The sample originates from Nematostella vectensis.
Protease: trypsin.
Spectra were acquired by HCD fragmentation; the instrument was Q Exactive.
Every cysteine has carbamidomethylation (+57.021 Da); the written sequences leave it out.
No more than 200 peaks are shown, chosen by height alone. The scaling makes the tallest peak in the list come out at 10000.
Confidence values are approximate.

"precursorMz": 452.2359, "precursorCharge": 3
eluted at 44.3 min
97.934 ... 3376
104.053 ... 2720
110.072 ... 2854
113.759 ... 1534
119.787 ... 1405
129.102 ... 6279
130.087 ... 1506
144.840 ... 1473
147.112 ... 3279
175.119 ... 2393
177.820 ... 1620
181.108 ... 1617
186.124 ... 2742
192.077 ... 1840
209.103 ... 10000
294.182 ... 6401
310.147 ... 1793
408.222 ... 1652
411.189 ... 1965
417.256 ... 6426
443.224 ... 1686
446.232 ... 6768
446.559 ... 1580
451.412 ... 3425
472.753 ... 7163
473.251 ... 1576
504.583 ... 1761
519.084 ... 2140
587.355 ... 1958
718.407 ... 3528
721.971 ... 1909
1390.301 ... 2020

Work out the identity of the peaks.
y1 175.119; y3 417.256; y5 587.355; y5^2 294.182; y6 718.407; y8^2 472.753; b2 209.103; b3 310.147; b8-18^2 411.189; a2 181.108; precursor-18^3 446.232; precursor-17^3 446.559; imm M 104.053; imm H 110.072; y8^2+i 473.251

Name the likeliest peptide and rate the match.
{"AHTTPEMAVNKR": 0.99}